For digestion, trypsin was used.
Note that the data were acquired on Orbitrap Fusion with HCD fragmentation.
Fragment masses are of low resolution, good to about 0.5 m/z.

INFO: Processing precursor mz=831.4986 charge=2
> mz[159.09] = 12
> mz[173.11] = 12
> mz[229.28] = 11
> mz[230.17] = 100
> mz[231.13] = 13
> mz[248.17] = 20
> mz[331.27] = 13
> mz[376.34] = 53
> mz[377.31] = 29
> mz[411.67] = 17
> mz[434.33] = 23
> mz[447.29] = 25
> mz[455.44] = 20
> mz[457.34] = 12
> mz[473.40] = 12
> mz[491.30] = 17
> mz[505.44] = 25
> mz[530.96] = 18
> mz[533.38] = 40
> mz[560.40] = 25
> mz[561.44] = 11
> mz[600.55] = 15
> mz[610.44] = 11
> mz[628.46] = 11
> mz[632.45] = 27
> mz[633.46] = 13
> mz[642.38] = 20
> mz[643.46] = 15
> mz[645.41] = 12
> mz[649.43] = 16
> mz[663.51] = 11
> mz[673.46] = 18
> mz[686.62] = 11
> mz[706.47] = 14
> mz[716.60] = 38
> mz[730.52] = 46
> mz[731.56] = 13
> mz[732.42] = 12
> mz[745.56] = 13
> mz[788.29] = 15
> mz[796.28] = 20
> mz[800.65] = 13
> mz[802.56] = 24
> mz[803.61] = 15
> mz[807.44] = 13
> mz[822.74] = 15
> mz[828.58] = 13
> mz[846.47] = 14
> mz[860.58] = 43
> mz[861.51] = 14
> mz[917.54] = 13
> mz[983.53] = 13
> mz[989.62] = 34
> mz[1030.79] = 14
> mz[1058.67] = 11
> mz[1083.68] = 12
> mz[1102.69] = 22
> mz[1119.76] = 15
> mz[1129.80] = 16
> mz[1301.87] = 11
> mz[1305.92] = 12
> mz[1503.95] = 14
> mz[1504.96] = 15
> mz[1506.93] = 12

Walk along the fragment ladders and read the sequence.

The precursor's neutral mass is 1660.983 Da, given m/z 831.4986 and charge 2+.

For the y series, read from the C-terminus and start from water plus a proton (19.018):
y ion 560.40: +541.38 = an open gap
y ion 673.46: +113.06 = L/I
y ion 802.56: +129.10 = E
y ion 917.54: +114.98 = D
y ion 1030.79: +113.25 = L/I
y ion 1129.80: +99.01 = V
Difference between MH+ and the last y ion: 532.19 = a gap that fits F + R, or M(+15.99) + R, after taking off the terminal +229.16 (order open)

The b series is read from the N-terminus and starts from a proton (1.007):
b1 377.31: +376.30 = F with the terminal +229.16
b2 434.33: +57.02 = G
b3 533.38: +99.05 = V
b4 632.45: +99.07 = V
b5 745.56: +113.11 = L/I
b6 860.58: +115.02 = D
b7 989.62: +129.04 = E
b8 1102.69: +113.07 = L/I
The last b ion falls 541.29 short of MH+ minus water, which corresponds to an open gap

Putting the steps together: (tmt)-FGVVLDEL<541.38>. This is not a full sequence. Read L as L or I.

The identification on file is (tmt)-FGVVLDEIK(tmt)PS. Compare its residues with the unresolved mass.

K(tmt)PS weighs 541.343, for the gap of 541.38.
Whole peptide: calculated 1660.981 Da, measured 1660.983.

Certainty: 99%
Peak labels: b(9)++ 730.52 | b(6) 860.58 | b(3) 533.38 | b(7) 989.62 | b(1) 377.31 | b(4) 632.45 | y(3) 560.40 | a(3) 505.44 | y(5) 802.56 | b(2) 434.33 | b(8) 1102.69 | y(4) 673.46 | y(8) 1129.80 | y(5) isotope 803.61 | precursor-H2O++ 822.74 | y(7) 1030.79 | b(6) isotope 861.51 | b(4) isotope 633.46 | b(5) 745.56 | y(6) 917.54 | y(3) isotope 561.44